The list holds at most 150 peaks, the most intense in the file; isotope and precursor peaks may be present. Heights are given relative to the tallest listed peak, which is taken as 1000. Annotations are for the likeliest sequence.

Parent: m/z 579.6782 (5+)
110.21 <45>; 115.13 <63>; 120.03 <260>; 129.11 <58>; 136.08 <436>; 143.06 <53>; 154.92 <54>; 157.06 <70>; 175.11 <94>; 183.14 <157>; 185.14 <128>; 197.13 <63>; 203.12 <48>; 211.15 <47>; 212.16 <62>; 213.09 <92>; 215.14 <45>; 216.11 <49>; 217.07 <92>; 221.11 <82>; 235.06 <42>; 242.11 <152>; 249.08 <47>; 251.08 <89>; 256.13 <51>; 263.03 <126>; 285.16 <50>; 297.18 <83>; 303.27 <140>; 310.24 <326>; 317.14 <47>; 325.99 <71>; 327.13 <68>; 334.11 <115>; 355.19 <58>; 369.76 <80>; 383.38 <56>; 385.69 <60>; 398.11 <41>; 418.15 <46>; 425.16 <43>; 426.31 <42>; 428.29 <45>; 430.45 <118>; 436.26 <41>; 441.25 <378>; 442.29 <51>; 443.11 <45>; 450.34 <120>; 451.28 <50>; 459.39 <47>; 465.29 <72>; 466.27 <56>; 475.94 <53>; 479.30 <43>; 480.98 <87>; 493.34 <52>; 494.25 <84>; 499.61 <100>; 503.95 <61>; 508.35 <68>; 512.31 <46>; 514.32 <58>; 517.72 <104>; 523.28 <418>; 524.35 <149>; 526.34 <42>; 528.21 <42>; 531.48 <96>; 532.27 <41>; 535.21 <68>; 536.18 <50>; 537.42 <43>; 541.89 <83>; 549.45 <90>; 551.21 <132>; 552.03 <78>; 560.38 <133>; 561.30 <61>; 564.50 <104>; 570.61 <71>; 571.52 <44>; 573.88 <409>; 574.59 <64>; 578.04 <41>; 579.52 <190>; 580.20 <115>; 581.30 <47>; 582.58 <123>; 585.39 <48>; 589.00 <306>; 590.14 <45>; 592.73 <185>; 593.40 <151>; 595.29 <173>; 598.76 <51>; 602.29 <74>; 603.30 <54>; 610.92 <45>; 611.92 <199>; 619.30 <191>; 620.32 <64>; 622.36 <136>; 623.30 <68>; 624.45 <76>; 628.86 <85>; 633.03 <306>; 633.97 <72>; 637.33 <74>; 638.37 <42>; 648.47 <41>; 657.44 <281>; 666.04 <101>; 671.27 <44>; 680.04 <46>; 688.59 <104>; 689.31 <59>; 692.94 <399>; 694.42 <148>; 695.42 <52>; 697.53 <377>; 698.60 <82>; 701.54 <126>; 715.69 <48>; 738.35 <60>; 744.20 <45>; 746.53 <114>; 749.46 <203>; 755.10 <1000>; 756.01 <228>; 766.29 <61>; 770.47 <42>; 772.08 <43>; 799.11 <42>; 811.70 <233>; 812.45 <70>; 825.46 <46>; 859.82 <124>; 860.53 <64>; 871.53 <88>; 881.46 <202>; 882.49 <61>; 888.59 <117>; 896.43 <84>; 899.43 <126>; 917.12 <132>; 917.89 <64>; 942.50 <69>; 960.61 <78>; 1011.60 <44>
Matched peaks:
175.11  y1 +R
523.28  y5
622.36  y6 +V
633.03  y11 2+
697.53  y12 2+ +E
755.10  y13 2+ +D
811.70  y14 2+ +I
859.82  y15 2+ +P
573.88  y15 3+
899.43  b7
450.34  b7 2+
560.38  b9 2+ +YG
589.00  b10 2+ +G
619.30  b5-H2O
881.46  b7-H2O
611.92  y17 3+ or b16 3+
917.12  y17 2+ or b16 2+
120.03  F immonium
136.08  Y immonium
524.35  y5 isotope
623.30  y6 isotope
882.49  b7-H2O isotope
Peptide call: EHRVDFDYGGPIDETTRFHVGGYAR
Chance of being right: 0.99
Runners-up: none found
Modified residues: none | Elemental formula: C128H184N38O40 | Calculated mass: 2893.3532 Da | Error: +0.5 ppm | Intensity explained: 34% | Observed mass: 2893.355 Da

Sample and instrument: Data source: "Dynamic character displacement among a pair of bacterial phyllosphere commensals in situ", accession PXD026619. Species listed for the study: Rhizobium sp. Leaf68 and Sphingomonas sp. Leaf257. Digestion enzyme: trypsin. Instrument: Orbitrap Fusion (fragmentation by HCD). Low-resolution MS/MS; allow 0.5 m/z on fragment masses.